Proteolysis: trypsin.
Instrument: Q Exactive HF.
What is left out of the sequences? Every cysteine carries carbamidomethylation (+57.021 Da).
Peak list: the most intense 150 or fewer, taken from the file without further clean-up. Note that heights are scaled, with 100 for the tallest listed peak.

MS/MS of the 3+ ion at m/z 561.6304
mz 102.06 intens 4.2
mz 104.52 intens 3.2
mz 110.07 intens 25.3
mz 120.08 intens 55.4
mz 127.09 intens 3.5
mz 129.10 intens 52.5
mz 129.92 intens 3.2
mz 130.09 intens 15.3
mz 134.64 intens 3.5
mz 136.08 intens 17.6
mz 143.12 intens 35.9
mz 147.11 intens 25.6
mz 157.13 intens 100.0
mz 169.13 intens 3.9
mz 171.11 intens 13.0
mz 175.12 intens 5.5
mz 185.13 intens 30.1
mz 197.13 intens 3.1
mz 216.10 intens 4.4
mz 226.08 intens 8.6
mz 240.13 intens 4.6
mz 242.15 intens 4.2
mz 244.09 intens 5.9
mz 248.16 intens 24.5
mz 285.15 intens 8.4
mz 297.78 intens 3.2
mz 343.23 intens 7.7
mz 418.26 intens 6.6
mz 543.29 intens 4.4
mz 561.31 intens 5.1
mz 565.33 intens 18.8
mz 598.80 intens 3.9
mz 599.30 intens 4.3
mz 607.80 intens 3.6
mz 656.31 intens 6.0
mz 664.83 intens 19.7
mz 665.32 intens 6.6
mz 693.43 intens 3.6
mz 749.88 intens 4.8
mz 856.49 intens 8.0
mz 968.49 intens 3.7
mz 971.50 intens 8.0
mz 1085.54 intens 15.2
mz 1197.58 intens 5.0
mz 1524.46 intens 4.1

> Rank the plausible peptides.
ALGLNENDYKFGLTK - confident, 99%

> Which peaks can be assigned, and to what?
102.06 is Imm-E, 120.08 is Imm-F, 129.10 is y1-H2O+, 130.09 is y1-NH3+, 136.08 is Imm-Y, 143.12 is LG-CO internal, 147.11 is y1+, 157.13 is a2+, 171.11 is LG internal, 185.13 is b2+, 216.10 is NE-CO internal, 226.08 is NE-H2O internal, 242.15 is b3+, 244.09 is NE internal, 248.16 is y2+, 285.15 is GLN internal, 343.23 is y3-H2O+, 418.26 is y4+, 543.29 is y9++, 565.33 is y5+, 598.80 is y10-H2O++, 599.30 is y10-NH3++, 607.80 is y10++, 656.31 is y11-NH3++, 664.83 is y11++, 693.43 is y6+, 749.88 is y13++, 856.49 is y7+, 971.50 is y8+, 1085.54 is y9+, 1197.58 is y10-NH3+

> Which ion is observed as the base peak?
m/z 157.13: a2+, the first 2 residues (AL), charge 1+, minus CO.

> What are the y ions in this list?
y1, y2, y4, y5, y6, y7, y8, y9, y10, y11 and y13.